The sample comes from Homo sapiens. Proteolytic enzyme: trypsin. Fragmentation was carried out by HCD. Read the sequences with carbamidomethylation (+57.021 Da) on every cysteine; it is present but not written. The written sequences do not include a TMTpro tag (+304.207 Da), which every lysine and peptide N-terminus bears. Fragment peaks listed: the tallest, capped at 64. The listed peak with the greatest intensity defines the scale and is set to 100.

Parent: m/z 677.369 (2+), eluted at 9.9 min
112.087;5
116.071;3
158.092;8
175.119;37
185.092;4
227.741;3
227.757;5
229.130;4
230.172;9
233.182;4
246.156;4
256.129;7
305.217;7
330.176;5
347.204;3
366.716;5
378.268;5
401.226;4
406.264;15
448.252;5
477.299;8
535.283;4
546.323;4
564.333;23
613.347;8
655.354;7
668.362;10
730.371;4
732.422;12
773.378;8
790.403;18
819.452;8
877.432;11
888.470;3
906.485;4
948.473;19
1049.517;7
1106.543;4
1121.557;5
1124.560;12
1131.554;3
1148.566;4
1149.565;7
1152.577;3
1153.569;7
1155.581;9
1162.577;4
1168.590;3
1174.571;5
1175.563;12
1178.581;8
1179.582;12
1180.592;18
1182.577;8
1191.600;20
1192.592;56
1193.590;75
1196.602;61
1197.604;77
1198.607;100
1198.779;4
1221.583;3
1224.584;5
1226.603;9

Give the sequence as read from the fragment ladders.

At charge 2+, a precursor m/z of 677.369 gives a neutral mass of 1352.723 Da.

y ladder, read from the C-terminal end, beginning with water plus a proton (19.018):
y1 175.119: +156.101 = R
y2 246.156: +71.037 = A
y3 347.204: +101.048 = T
y4 448.252: +101.048 = T
y5 535.283: +87.031 = S
y? 790.403: +255.120 = an open gap
y? 877.432: +87.029 = S
y? 948.473: +71.041 = A
From the final y ion to the full peptide (MH+): 405.26 = T with the terminal +304.21

b series (read from the N-terminus; start 1.007, a proton):
b1 406.264: +405.257 = T with the terminal +304.21
b2 477.299: +71.035 = A
b3 564.333: +87.034 = S
b5 732.422: +168.089 = maybe A + P; order not shown
b6 819.452: +87.030 = S
b7 906.485: +87.033 = S

What the steps support is TAS[gap 168.089]SSTTAR; they leave the rest open.

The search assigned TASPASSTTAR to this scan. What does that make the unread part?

168.089 = PA (calculated 168.090)
Calculated mass 1352.722 Da; observed 1352.723 Da.

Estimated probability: 0.99
Interpreted peaks:
y1	175.119
b3	564.333
y10	948.473
y8	790.403
b1	406.264
b5	732.422
y9	877.432
prec-H2O++	668.362
b6	819.452
y8-NH3	773.378
b2	477.299
y1-NH3	158.092
internal ASP	256.129
intact tag	305.217
y4	448.252
a1	378.268
y3-NH3	330.176
immonium R-NH3	112.087
b3-H2O	546.323
y2	246.156
y2-NH3	229.130
y5	535.283
b7	906.485
b7-H2O	888.470
y3	347.204